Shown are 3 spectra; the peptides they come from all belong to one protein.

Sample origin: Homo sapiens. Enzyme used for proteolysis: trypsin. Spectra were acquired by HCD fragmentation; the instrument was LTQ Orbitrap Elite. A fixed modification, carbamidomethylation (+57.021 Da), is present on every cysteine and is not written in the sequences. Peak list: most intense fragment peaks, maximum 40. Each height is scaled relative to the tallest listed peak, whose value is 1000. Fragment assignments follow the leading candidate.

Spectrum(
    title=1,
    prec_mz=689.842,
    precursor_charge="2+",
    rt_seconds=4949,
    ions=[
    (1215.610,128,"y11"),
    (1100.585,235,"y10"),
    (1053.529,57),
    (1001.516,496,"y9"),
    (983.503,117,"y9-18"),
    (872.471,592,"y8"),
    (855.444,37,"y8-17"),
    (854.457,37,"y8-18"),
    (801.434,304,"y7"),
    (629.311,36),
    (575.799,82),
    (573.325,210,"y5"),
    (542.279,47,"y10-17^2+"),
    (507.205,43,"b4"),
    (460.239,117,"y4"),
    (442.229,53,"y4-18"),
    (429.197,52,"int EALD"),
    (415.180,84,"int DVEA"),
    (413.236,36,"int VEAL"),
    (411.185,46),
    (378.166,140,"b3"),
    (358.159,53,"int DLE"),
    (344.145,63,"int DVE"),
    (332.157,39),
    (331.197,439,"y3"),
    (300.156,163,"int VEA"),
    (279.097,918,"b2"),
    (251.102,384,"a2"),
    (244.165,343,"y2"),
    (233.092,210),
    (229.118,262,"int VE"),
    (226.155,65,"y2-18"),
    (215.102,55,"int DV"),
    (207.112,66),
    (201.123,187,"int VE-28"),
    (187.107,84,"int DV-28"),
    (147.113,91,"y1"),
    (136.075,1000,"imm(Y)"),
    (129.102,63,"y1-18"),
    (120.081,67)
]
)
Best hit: YDVEALDLESPK
Probability correct: 99%

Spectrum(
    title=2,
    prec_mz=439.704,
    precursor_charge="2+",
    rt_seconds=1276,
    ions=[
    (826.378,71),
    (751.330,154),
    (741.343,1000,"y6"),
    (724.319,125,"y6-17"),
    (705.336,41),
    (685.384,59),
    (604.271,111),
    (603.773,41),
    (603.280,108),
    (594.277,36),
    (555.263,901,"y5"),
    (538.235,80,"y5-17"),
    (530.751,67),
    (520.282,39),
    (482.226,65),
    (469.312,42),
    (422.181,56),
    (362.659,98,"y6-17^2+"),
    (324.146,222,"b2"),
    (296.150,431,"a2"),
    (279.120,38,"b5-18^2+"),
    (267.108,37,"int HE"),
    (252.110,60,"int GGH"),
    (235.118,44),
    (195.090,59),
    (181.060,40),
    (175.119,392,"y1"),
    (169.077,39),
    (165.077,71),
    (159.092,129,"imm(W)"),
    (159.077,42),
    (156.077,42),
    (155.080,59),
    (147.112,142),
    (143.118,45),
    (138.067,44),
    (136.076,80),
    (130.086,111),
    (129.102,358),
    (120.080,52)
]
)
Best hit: HWGGHER
Probability correct: 85%

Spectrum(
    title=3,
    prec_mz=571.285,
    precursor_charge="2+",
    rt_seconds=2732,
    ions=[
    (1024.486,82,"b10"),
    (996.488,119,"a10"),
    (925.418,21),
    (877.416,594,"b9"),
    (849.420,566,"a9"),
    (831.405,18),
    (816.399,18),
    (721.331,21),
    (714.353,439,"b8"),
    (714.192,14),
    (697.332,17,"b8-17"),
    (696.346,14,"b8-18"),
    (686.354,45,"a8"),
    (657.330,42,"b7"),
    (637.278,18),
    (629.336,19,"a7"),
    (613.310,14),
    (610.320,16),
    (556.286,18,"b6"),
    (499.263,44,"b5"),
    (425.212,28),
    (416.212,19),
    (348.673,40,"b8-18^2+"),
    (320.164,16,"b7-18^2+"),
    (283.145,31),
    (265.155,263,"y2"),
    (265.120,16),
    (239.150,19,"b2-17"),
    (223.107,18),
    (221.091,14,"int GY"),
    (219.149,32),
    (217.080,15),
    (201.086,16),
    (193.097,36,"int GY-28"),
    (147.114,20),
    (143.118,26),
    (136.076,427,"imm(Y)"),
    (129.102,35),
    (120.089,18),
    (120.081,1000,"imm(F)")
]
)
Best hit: VRGGEGTGYFV
Probability correct: 99%

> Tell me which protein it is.
Histidine-rich glycoprotein (HRG, P04196).

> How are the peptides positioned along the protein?
VRGGEGTGYFV (186-196), YDVEALDLESPK (224-235), HWGGHER (264-270).

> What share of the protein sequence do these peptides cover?
30 of 525 residues; coverage 6%.